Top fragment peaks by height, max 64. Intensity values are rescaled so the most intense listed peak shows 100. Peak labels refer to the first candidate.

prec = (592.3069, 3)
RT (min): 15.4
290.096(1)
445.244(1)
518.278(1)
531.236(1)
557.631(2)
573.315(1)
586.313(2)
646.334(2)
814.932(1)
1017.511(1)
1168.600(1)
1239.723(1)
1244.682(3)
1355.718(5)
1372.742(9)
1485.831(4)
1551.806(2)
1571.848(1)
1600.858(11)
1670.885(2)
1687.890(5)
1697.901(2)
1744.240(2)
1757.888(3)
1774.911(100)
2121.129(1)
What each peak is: 518.278 [y5], 1017.511 [y9], 573.315 [y10 2+ +K], 1244.682 [y11 +V], 1372.742 [y12 +Q], 1485.831 [y13 +I], 1600.858 [y14 +D], 1687.890 [y15 +S], 290.096 [b3 +SSD], 531.236 [b5 +IQ], 1571.848 [b14], 814.932 [b15 2+ +G], 1355.718 [y12-NH3], 1670.885 [y15-NH3], 586.313 [p-H2O 3+], 1774.911 [p]
Top candidate: SSDIQVKELEKRASGQ
Estimated confidence: near certain, 99%
Other candidates: none
Formula: C73H127N23O28
Calculated mass: 1773.9221 Da
Precursor neutral mass: 1773.899 Da
Order not fixed by the main ion series: E8-K11, R12-S14

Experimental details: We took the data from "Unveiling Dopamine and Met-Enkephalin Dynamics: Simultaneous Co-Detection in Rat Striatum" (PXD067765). Source species: Rattus norvegicus. The samples were not digested with a protease. Instrument used: timsTOF Pro 2.